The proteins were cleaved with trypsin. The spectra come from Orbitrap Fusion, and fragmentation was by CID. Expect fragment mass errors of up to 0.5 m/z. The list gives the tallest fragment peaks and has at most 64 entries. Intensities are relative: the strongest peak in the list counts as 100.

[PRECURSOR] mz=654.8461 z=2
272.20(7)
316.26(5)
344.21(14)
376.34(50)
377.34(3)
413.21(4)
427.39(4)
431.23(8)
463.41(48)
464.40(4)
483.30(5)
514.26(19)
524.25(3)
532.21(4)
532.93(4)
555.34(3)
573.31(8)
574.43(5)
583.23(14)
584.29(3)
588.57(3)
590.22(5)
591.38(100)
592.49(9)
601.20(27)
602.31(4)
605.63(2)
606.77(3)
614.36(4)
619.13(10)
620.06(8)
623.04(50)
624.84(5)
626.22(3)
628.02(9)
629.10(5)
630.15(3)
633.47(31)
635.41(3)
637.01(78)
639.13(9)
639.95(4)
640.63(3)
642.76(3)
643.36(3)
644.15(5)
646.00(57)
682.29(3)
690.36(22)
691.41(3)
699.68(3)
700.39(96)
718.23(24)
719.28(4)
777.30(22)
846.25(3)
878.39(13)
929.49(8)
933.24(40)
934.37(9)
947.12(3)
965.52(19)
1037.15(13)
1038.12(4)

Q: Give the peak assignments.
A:
376.34: y1 +K[+229.1629]
463.41: y2 +S
591.38: y3 +Q
690.36: y4 +V
777.30: y5 +S
878.39: y6 +T
965.52: y7 +S
344.21: b3 +[+42.0106]-SDV
431.23: b4 +S
532.21: b5 +T
619.13: b6 +S
718.23: b7 +V
846.25: b8 +Q
933.24: b9 +S
573.31: y3-H2O
413.21: b4-H2O
514.26: b5-H2O
601.20: b6-H2O
700.39: b7-H2O
646.00: parent-H2O^2+
377.34: y1 isotope
464.40: y2 isotope
592.49: y3 isotope
602.31: b6-H2O isotope
691.41: y4 isotope
719.28: b7 isotope
934.37: b9 isotope

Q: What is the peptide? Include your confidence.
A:
#1 [+42.0106]-SDVSTSVQSK[+229.1629] (confidence 99%)

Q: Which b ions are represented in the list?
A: b3, b4, b5, b6, b7, b8 and b9.

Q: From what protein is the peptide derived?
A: LINE-1 type transposase domain-containing protein 1 (L1TD1, Q5T7N2), residues 2 to 11.

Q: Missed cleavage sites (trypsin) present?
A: No missed cleavages.